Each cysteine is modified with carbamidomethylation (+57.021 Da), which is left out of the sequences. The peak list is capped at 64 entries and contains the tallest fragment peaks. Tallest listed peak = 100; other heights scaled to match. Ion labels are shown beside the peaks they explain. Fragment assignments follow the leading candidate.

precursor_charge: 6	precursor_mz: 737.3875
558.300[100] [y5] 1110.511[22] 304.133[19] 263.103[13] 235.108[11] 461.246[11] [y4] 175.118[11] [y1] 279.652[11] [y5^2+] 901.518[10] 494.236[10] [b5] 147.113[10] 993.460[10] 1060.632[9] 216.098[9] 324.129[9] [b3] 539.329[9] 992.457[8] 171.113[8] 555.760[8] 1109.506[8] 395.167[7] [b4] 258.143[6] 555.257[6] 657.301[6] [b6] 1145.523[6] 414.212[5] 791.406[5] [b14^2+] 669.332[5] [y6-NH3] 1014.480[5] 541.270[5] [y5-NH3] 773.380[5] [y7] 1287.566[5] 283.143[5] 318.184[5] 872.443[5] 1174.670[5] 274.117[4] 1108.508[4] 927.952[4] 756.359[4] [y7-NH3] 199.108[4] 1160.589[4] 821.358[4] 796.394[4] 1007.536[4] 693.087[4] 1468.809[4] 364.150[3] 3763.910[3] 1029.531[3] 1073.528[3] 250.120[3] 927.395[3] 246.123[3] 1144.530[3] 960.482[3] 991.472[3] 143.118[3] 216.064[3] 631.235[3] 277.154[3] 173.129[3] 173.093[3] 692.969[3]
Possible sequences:
1) EGHAVYPQLRPGYIPIPVLHEGAPSRPHPVFAYSQPGTQR, probability 60%
Precursor neutral mass: 4418.281 Da

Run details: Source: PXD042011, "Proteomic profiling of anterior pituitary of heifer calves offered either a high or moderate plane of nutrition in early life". The sample derives from Bos taurus. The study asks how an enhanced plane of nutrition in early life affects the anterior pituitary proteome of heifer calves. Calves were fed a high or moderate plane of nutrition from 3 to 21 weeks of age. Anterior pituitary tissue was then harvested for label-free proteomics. Sample details: material: anterior pituitary; time: 21 weeks of age. Peptides were generated by digestion with trypsin. Precursors were fragmented using HCD; instrument: Q Exactive HF.